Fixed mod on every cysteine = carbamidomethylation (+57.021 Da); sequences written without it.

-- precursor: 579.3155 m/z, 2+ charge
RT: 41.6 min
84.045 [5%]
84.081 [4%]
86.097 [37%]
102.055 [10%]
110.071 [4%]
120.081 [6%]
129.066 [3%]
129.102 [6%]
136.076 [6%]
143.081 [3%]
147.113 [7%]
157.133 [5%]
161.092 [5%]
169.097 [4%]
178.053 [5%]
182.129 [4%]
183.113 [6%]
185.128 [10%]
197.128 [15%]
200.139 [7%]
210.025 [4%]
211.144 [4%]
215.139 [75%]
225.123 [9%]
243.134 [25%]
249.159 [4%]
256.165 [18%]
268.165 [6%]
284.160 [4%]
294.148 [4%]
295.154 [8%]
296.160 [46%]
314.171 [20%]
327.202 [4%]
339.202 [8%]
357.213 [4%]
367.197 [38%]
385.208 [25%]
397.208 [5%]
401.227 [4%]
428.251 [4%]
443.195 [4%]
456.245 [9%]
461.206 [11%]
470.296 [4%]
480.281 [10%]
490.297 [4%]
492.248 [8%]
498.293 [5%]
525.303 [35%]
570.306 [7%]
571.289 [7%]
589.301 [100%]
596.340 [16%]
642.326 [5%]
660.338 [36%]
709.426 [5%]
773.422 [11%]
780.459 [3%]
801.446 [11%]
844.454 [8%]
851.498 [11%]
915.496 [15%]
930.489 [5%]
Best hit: EIAALAPPTM(+15.99)K
Estimated probability: 0.99
Other contenders: none close
Modifications: oxidation on M10
Calculated monoisotopic mass: 1156.6162 Da
Intensity explained: 82%
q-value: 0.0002
Annotated peaks: 84.045 (immonium E-18) | 84.081 (immonium K-17) | 86.097 (immonium L/I) | 102.055 (a1) | 129.102 (y1-18) | 143.081 (int. AA) | 147.113 (y1) | 157.133 (int. IA-28) | 169.097 (int. AP) | 185.128 (int. IA) | 215.139 (a2) | 225.123 (b2-18) | 243.134 (b2) | 256.165 (int. IAA) | 294.148 (y2) | 295.154 (y5^2+) | 296.160 (b3-18) | 314.171 (b3) | 327.202 (int. AALA) | 357.213 (a4) | 367.197 (b4-18) | 385.208 (b4) | 428.251 (y4-64) | 443.195 (int. PPTM(+15.99)) | 470.296 (a5) | 480.281 (b5-18) | 492.248 (y4) | 498.293 (b5) | 525.303 (y5-64) | 570.306 (parent-18^2+) | 571.289 (y5-18) | 589.301 (y5) | 596.340 (y6-64) | 642.326 (y6-18) | 660.338 (y6) | 709.426 (y7-64) | 773.422 (y7) | 780.459 (y8-64) | 844.454 (y8) | 851.498 (y9-64) | 915.496 (y9)

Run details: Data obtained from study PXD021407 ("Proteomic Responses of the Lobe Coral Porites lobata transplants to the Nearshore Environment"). Sampled organism(s): Porites lobata. Recorded for this sample: material: coral fragment; extract: host S9 post-mitochondrial protein fraction, tryptic digest. The protease used was trypsin. Acquisition: HCD on Q Exactive.